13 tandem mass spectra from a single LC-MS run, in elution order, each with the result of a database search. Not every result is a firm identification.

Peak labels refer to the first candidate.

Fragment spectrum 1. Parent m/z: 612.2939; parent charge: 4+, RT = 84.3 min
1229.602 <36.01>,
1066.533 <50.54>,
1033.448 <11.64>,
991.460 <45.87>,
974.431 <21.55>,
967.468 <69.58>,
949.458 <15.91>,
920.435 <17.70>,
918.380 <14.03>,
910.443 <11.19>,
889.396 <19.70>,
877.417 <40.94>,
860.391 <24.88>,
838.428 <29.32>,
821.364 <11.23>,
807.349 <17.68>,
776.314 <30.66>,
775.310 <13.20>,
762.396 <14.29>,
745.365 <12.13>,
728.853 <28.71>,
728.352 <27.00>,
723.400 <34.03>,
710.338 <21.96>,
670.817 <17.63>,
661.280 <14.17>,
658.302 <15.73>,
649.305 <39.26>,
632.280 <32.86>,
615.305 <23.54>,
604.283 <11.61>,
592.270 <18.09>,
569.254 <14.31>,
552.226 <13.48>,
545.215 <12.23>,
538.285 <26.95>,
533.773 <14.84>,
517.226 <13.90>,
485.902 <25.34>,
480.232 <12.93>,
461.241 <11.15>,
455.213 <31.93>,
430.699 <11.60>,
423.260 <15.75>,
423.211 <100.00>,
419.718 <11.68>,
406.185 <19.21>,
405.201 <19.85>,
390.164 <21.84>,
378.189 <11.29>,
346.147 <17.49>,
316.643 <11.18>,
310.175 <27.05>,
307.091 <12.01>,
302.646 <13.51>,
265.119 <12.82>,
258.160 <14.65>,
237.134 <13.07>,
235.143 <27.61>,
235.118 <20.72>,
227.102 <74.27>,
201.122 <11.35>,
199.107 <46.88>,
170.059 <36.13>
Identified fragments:
310.175 y2
423.260 y3
538.285 y4
723.400 y5
838.428 y6
419.718 y6++
967.468 y7
1066.533 y8
533.773 y8++
1229.602 y9
615.305 y9++
728.352 y11++
485.902 y11+++
423.211 b3
649.305 b5
762.396 b6
877.417 b7
991.460 b8
949.458 y7-H2O
670.817 y10-H2O++
405.201 b3-H2O
974.431 b8-NH3
258.160 a2
199.107 PE-CO internal
227.102 PE internal
235.118 HP internal
237.134 VH internal
390.164 PEY internal
455.213 PEID internal
545.215 EDK(cam)D internal
569.254 PEIDN internal
728.853 y11++ 13C
Suggested sequence: WVHPEIDNPEYVEDK(cam)DLYK (prob. 75%)

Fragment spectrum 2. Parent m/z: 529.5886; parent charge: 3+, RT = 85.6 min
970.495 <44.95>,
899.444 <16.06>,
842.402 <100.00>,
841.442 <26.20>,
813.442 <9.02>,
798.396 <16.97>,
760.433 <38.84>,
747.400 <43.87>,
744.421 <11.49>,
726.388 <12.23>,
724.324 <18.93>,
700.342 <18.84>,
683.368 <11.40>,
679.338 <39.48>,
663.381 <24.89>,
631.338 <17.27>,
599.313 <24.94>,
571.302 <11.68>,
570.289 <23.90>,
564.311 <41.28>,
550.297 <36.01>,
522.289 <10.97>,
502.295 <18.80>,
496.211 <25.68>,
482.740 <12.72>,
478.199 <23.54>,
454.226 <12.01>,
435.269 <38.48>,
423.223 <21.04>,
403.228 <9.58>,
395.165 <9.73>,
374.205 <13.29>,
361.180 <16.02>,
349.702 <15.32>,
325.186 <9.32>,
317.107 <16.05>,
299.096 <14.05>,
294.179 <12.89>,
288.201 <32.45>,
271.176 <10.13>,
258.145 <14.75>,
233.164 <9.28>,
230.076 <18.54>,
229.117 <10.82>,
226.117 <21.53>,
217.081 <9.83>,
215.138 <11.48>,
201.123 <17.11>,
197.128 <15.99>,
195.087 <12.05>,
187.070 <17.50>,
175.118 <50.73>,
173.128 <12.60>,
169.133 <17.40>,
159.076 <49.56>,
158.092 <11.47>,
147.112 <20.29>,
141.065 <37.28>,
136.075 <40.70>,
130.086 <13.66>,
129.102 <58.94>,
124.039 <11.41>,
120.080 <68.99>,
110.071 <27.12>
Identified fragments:
175.118 y1
288.201 y2
435.269 y3
550.297 y4
679.338 y5
842.402 y6
970.495 y7
700.342 y11++
187.070 b2
158.092 y1-NH3
271.176 y2-NH3
159.076 a2
299.096 DNS-H2O internal
317.107 DNS internal
120.080 immonium F
136.075 immonium Y
Suggested sequence: GEDNSLKYEDFIR isolated at M+1 (prob. 99%)
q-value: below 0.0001

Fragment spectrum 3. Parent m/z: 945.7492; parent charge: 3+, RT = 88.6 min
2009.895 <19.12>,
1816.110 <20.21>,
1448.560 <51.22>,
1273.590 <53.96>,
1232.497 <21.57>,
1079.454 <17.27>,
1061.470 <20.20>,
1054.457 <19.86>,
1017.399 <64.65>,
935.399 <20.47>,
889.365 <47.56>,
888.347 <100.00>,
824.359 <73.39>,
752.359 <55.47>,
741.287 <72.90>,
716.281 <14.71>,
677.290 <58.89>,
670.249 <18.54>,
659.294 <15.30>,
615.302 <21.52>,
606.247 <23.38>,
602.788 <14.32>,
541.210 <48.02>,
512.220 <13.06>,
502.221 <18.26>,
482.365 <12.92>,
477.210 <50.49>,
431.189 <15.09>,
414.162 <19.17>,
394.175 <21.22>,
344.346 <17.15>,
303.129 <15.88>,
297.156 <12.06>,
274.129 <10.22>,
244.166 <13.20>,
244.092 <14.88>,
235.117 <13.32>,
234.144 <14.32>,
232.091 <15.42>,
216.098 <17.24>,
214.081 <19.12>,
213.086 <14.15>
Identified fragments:
234.144 y2
394.175 y3
541.210 y4
670.249 y5
741.287 y6
888.347 y7
1017.399 y8
1232.497 y10
1448.560 y12
232.091 b3
303.129 b4
431.189 b5
502.221 b6
615.302 b7
752.359 b8
1273.590 b13
477.210 y4-CH4SO
677.290 y6-CH4SO
824.359 y7-CH4SO
716.281 y12-NH3++
214.081 b3-H2O
414.162 b5-NH3
216.098 NT internal
235.117 HP internal
244.092 EN internal
Suggested sequence: SSGAQAIHPGYGFLSENTEFAEM(ox)C(cam)SK isolated at M+1 (prob. 99%)
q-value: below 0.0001

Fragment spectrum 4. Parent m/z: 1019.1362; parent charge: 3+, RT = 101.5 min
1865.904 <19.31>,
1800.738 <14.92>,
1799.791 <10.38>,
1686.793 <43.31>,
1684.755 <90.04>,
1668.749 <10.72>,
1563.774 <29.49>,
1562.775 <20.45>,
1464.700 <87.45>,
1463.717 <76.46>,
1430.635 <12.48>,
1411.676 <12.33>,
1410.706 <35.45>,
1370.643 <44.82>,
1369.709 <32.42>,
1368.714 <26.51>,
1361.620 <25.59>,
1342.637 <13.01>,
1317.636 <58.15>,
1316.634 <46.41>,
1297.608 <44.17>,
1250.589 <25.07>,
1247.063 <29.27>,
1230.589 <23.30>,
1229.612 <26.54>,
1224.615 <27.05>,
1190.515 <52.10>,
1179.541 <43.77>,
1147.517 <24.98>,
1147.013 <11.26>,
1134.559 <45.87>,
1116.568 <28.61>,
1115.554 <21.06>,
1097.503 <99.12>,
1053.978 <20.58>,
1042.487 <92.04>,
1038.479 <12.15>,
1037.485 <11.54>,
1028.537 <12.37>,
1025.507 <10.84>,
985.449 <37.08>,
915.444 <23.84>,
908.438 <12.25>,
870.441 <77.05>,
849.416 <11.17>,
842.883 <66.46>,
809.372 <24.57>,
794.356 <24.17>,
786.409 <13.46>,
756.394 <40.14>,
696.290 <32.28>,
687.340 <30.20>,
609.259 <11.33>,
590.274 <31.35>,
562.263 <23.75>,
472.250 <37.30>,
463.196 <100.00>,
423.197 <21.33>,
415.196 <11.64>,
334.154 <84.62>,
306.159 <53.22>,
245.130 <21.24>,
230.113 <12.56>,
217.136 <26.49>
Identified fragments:
756.394 y6
870.441 y7
1042.487 y9
1179.541 y10
590.274 y10++
794.356 y14++
1684.755 y15
842.883 y15++
1799.791 y16
985.449 y18++
1053.978 y19++
1147.013 y21++
1190.515 y22++
1247.063 y23++
334.154 b2
463.196 b3
562.263 b4
1370.643 b12
306.159 a2
1342.637 a12
415.196 WEV internal
423.197 HGID internal
1147.517 y21++ 13C
Suggested sequence: FWEVISGEHGIDPTGSYHGDNPNQLER isolated at M+1 (prob. 99%)
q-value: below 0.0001

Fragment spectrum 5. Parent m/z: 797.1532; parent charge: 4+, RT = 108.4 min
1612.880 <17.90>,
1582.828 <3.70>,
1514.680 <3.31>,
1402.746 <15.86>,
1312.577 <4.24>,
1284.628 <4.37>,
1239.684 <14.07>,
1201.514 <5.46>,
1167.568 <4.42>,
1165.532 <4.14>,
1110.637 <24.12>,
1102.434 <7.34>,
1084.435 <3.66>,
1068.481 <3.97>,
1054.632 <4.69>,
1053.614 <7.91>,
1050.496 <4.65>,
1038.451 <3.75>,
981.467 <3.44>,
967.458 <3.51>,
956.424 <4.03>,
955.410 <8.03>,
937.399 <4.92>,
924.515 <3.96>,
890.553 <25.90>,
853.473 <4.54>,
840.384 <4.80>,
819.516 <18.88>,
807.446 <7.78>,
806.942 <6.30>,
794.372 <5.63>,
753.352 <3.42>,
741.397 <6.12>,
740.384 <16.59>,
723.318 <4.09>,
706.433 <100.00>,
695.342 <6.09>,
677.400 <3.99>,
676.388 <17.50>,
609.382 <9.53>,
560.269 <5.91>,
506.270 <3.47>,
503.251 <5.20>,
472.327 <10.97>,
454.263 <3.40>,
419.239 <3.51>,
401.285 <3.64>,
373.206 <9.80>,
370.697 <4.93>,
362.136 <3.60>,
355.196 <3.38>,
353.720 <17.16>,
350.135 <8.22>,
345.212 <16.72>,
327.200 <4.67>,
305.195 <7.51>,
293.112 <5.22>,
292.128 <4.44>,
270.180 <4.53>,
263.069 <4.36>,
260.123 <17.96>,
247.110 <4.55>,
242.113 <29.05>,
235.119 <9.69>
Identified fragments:
401.285 y3
472.327 y4
609.382 y5
305.195 y5++
706.433 y6
353.720 y6++
819.516 y7
890.553 y8
1053.614 y9
1110.637 y10
1239.684 y11
1402.746 y12
1612.880 y14
806.942 y14++
260.123 b3
373.206 b4
242.113 b3-H2O
355.196 b4-H2O
454.263 b5-H2O
345.212 a4
235.119 PH internal
247.110 VM(ox) internal
263.069 M(ox)D internal
270.180 GIV internal
292.128 GYA internal
293.112 YE internal
350.135 YEG internal
362.136 VM(ox)D internal
419.239 ALPH internal
503.251 PIYE internal
560.269 PIYEG internal
807.446 y14++ 13C
Suggested sequence: TTGIVM(ox)DSGDGVSHTVPIYEGYALPHAILR (prob. 40%)

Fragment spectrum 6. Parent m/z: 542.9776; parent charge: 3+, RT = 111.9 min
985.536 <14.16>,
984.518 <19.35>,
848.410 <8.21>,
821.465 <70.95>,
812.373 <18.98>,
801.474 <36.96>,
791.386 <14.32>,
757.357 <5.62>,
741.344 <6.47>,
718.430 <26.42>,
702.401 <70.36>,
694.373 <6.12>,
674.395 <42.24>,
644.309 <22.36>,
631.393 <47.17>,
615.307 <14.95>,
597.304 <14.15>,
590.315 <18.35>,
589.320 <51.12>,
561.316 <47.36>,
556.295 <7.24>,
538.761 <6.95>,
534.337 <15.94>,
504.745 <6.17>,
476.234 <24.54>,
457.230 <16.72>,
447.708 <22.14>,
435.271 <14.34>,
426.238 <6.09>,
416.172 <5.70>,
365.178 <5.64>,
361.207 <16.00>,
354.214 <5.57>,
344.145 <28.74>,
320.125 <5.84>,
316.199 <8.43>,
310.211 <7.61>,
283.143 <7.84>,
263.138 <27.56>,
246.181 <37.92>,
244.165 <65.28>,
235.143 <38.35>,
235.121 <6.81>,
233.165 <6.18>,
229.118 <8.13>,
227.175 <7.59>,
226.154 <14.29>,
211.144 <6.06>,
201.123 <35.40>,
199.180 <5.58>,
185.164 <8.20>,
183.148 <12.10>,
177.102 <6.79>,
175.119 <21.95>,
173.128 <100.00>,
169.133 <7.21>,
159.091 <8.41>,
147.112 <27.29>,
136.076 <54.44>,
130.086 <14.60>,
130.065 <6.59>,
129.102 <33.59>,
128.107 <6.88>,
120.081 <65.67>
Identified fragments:
147.112 y1
246.181 y2
361.207 y3
476.234 y4
589.320 y5
702.401 y6
801.474 y7
201.123 b2
615.307 b7
129.102 y1-H2O
130.086 y1-NH3
426.238 b5-H2O
597.304 b7-H2O
173.128 a2
310.211 PLV internal
344.145 LDD internal
457.230 ILDD internal
Suggested sequence: TVSGVNGPLVILDDVK isolated at M+1 (prob. 99%)
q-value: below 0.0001

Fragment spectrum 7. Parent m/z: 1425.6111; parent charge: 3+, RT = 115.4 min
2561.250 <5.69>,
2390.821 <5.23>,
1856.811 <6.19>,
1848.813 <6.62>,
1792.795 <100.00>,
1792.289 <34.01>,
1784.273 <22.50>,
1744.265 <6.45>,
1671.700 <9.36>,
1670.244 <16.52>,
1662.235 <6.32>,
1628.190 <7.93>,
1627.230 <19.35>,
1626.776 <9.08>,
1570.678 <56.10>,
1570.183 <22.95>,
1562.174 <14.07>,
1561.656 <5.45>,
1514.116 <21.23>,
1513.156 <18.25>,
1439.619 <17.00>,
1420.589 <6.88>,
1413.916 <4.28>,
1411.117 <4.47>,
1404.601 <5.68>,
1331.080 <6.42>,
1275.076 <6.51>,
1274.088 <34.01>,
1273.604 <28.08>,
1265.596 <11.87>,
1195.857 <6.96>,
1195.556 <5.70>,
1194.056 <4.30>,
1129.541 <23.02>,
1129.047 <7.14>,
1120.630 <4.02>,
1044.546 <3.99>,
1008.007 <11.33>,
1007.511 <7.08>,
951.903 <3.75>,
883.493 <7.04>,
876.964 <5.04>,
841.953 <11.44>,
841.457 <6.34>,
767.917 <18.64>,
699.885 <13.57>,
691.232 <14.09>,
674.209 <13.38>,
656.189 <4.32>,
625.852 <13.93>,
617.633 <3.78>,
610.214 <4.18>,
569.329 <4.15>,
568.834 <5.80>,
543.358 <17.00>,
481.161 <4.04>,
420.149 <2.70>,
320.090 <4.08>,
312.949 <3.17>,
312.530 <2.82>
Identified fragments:
543.358 y5
883.493 y8
568.834 y10++
625.852 y11++
767.917 y13++
841.457 y14++
876.964 y15++
1007.511 y17++
1129.047 y19++
1273.604 y21++
1331.080 y22++
1411.117 y23++
1439.619 y24++
1513.156 y25++
1570.183 y26++
1670.244 y28++
1792.289 y30++
1856.811 y31++
691.232 b7
1561.656 y26-NH3++
674.209 b7-NH3
320.090 GM(ox)D internal
841.953 y14++ 13C
1008.007 y17++ 13C
1129.541 y19++ 13C
1570.678 y26++ 13C
1792.795 y30++ 13C
Suggested sequence: GAGM(ox)DNEPFSINFGC(cam)DC(cam)ENETC(cam)AFHFNPRPNEGVVIR isolated at M+1 (prob. 85%) or GAGM(ox)DNEPFSIN(deam)FGC(cam)DC(cam)ENETC(cam)AFHFNPRPNEGVVIR (prob. 10%)
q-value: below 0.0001

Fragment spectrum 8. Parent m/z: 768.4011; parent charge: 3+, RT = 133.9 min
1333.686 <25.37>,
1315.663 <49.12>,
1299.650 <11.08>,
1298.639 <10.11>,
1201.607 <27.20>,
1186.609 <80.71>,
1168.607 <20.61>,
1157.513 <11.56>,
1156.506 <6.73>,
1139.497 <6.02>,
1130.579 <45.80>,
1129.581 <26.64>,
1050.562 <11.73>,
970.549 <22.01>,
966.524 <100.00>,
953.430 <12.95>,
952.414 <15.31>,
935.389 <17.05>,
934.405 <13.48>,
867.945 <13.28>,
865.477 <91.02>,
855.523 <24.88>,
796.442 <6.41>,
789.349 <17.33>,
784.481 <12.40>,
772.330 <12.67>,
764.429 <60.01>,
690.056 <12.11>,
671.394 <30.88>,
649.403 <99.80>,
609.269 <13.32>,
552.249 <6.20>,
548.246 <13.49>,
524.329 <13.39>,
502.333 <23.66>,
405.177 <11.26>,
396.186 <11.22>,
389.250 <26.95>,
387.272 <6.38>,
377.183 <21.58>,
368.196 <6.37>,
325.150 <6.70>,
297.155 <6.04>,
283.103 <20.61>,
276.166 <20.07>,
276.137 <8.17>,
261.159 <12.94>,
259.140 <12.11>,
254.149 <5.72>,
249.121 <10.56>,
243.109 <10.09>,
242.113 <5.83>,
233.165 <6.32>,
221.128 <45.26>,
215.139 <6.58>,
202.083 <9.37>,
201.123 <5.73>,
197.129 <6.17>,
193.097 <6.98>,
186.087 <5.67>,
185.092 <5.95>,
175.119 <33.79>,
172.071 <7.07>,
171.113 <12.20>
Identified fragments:
175.119 y1
387.272 y3
524.329 y4
671.394 y5
784.481 y6
855.523 y7
970.549 y8
1130.579 y9
1201.607 y10
1315.663 y11
171.113 b2
1298.639 y11-NH3
325.150 b4-NH3
396.186 b5-NH3
243.109 GNA internal
1299.650 y11-NH3 13C
Suggested sequence: GLGNAFLSNINAC(cam)DAIFHVIR isolated at M+1 (prob. 95%)
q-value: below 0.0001

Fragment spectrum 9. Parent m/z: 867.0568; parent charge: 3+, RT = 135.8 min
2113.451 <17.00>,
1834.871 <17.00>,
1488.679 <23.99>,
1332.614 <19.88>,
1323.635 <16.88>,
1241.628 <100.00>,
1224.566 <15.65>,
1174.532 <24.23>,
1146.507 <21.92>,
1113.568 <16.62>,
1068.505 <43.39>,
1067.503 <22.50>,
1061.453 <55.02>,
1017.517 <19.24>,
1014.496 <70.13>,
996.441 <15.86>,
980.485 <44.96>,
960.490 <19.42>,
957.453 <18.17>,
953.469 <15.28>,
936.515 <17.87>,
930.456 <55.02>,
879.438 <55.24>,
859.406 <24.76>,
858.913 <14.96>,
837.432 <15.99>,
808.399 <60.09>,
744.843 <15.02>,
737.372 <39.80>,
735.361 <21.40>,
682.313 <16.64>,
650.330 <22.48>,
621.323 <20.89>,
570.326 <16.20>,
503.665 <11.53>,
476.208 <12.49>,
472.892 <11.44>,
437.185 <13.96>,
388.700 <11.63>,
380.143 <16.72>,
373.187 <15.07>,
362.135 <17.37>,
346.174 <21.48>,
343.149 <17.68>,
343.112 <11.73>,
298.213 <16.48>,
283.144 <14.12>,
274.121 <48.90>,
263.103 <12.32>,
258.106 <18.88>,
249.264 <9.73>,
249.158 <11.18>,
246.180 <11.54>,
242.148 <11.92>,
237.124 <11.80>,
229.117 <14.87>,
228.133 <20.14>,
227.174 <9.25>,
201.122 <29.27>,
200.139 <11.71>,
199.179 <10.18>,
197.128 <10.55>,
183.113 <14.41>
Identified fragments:
650.330 y6
737.372 y7
808.399 y8
879.438 y9
980.485 y10
1067.503 y11
274.121 b2
437.185 b3
996.441 b8-H2O
1068.505 y11 13C
Suggested sequence: LC(cam)YMALDFEQEMSTAASSSSLEK isolated at M+1 (prob. 90%)
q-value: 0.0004

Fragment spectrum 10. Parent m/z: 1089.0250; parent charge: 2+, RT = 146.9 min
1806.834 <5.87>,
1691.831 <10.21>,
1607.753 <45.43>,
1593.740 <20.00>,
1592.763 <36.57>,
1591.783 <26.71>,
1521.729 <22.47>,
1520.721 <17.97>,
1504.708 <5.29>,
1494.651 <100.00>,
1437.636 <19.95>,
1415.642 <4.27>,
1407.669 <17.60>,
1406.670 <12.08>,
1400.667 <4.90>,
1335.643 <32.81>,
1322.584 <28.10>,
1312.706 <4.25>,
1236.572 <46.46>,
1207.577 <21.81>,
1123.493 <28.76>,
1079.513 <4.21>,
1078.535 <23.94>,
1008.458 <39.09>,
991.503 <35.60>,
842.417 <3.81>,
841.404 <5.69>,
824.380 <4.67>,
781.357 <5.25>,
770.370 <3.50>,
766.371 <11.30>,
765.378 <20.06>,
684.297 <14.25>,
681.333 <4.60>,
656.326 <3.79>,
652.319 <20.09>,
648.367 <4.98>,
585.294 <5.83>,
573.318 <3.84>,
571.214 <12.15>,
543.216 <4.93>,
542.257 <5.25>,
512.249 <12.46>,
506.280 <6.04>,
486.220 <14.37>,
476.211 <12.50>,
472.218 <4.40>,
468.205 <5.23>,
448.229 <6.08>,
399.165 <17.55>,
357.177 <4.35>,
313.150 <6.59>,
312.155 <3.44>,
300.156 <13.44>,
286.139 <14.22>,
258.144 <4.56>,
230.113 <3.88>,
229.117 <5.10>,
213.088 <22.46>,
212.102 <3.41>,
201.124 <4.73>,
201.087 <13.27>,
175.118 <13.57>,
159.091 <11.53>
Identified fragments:
175.118 y1
506.280 y4
765.378 y6
1008.458 y9
1123.493 y10
1236.572 y11
1335.643 y12
1406.670 y13
1520.721 y14
201.087 b2
300.156 b3
486.220 b5
585.294 b6
656.326 b7
770.370 b8
841.404 b9
468.205 b5-H2O
824.380 b9-NH3
1079.513 parent-H2O++
286.139 VAD internal
357.177 ADVA internal
1407.669 y13 13C
1521.729 y14 13C
Suggested sequence: AEVADVANAVIDGADC(cam)VMLSR isolated at M+1 (prob. 99%)
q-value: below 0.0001

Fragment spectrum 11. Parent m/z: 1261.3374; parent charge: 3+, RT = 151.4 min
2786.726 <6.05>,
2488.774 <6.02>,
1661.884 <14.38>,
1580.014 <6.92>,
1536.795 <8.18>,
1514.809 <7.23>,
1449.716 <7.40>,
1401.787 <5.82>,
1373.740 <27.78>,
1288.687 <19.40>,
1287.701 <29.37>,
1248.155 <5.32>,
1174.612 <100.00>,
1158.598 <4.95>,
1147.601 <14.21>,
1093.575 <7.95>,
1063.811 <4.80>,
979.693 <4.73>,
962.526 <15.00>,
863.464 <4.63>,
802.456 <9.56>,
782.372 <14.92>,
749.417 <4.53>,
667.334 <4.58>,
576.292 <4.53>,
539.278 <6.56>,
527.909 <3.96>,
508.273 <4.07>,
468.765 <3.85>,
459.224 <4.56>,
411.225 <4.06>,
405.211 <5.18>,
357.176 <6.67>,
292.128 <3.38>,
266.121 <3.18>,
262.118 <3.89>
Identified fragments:
508.273 y4
749.417 y6
863.464 y7
962.526 y8
539.278 y9++
1174.612 y10
1287.701 y11
1514.809 y13
1661.884 y14
459.224 b5
1147.601 b11
1373.740 b13
1536.795 b14
262.118 FN internal
266.121 HQ internal
292.128 YQ internal
357.176 LQD internal
405.211 IYQ internal
667.334 PDVNLQ internal
Suggested sequence: VSSGQLPVNHQIIYQLQDVFNLLPDVNLQDFVK isolated at M+1 (prob. 80%) or VSSGQLPVNHQIIYQLQ(deam)DVFNLLPDVNLQDFVK (prob. 5%)

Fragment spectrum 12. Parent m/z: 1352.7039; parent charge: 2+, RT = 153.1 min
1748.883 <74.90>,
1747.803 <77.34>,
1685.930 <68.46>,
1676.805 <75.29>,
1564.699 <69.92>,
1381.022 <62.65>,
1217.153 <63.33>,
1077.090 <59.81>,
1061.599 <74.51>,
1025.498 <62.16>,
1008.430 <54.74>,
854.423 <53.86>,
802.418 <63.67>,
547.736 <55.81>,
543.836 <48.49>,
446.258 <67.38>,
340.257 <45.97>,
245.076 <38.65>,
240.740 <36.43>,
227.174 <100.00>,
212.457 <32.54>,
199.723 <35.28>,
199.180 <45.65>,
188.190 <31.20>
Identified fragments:
446.258 y4
802.418 y7
1676.805 y15
227.174 b2
340.257 b3
199.180 a2
Suggested sequence: ILLLDEATSALDTESESIVQEALDK isolated at M+1 (prob. 60%)

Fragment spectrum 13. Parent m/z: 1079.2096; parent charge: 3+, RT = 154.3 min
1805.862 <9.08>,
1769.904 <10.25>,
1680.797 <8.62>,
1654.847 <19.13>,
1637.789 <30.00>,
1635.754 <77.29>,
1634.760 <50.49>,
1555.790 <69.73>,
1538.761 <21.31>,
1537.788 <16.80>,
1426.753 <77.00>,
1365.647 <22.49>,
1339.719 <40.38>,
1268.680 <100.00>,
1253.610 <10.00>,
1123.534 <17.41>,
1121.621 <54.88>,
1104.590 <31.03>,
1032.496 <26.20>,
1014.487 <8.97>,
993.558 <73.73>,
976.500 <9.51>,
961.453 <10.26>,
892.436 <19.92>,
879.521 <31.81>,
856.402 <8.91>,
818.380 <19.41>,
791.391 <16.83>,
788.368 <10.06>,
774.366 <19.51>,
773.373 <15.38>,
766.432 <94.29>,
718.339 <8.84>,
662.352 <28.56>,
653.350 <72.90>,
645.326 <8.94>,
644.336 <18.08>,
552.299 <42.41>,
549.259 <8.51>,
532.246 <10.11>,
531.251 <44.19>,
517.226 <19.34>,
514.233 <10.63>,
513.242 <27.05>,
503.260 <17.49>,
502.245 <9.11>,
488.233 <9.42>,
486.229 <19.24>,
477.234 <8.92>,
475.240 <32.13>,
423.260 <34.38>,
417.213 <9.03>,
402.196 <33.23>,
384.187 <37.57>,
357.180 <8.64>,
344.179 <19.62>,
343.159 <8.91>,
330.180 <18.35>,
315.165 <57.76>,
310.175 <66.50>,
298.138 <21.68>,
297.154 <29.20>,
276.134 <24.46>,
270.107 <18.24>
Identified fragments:
310.175 y2
423.260 y3
552.299 y4
653.350 y5
766.432 y6
879.521 y7
993.558 y8
1121.621 y9
1268.680 y10
1339.719 y11
1426.753 y12
1555.790 y13
1654.847 y14
315.165 b3
402.196 b4
549.259 b5
662.352 b6
791.391 b7
892.436 b8
1365.647 b13
1104.590 y9-NH3
1537.788 y13-H2O
1538.761 y13-NH3
297.154 b3-H2O
298.138 b3-NH3
384.187 b4-H2O
531.251 b5-H2O
532.246 b5-NH3
644.336 b6-H2O
645.326 b6-NH3
773.373 b7-H2O
774.366 b7-NH3
961.453 b9-H2O
1032.496 b10-H2O
276.134 FQ internal
343.159 NVE internal
344.179 IET internal
477.234 SFIE internal
503.260 FQNI internal
Suggested sequence: NSLSFIETSALDSTNVESAFQNILTEIYK isolated at M+1 (prob. 95%)
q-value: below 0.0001

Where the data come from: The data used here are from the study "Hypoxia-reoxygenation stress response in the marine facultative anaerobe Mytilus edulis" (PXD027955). Source organism: Mytilus edulis. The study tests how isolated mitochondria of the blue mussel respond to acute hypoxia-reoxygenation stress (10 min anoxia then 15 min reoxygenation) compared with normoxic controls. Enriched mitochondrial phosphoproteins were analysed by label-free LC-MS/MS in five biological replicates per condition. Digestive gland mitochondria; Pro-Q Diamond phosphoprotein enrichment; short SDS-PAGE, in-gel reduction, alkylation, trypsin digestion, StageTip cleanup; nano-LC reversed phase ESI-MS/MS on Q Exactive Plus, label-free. Sample conditions: material: digestive gland mitochondria; extract: phosphoprotein enrichment; treatment: hypoxia-reoxygenation (10 min anoxia, 15 min reoxygenation). The digest was prepared with trypsin.